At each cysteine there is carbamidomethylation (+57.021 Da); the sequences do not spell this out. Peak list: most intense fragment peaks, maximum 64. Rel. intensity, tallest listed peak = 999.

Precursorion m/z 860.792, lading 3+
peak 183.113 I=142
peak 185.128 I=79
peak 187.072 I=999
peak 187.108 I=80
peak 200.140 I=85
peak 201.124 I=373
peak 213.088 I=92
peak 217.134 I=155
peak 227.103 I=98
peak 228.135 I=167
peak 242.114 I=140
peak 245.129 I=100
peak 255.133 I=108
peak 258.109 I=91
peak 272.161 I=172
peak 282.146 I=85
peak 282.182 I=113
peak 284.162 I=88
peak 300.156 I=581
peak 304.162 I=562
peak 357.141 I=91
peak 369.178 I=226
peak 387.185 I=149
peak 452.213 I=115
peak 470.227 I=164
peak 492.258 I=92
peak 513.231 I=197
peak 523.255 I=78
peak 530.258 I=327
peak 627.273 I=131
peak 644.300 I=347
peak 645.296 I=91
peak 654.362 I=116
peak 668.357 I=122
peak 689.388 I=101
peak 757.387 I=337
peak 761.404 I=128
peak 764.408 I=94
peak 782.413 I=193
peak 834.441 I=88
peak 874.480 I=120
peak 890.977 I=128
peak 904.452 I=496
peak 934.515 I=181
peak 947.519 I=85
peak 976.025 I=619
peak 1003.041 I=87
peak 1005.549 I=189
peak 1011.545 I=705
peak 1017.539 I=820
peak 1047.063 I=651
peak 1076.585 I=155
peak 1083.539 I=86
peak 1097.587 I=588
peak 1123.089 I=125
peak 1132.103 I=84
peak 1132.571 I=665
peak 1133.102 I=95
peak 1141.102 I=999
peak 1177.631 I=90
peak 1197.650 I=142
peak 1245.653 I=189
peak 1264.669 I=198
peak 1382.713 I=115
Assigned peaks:
y2 +ER	304.16
y4 +PE	530.26
y5 +N	644.30
y6 +I	757.39
y7 +F	904.45
y8 +I	1017.54
y9 +D	1132.57
y10 +I	1245.65
y11 +H	1382.71
y14(2+) +LRE	890.98
y15(2+) +I	947.52
y16(2+) +G	976.03
y17(2+) +A	1011.55
y18(2+) +A	1047.06
y19(2+) +T	1097.59
y20(2+) +S	1141.10
y21(2+) +L	1197.65
b2 +DA	187.07
b3 +L	300.16
b4 +S	387.19
b13(2+)	668.36
b15(2+) +ID	782.41
y4-NH3	513.23
y5-NH3	627.27
y20-H2O(2+)	1132.10
b3-H2O	282.15
b4-H2O	369.18
b5-H2O	470.23
a3	272.16
int LS-H2O	183.11
int AL	185.13
int IN-CO	200.14
int LS	201.12
int PE	227.10
int IN	228.14
Match: DALSTAAGILREHIDIFINPEER (99%)
Modified residues: none
Cleavages seen: 17 of 22
Source protein: DNA-directed RNA polymerase subunit alpha (rpoA, A0A0K2G9L2)
Residues: 213-235
Species: Nitrospira moscoviensis

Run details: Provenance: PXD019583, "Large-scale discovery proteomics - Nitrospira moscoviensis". The material is from Nitrospira moscoviensis. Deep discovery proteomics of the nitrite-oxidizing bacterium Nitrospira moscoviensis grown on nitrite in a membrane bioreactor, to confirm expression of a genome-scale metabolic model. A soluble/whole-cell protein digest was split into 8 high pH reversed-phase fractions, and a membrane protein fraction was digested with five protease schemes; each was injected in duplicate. Proteins were proteolysed with trypsin. Instrument = Q Exactive.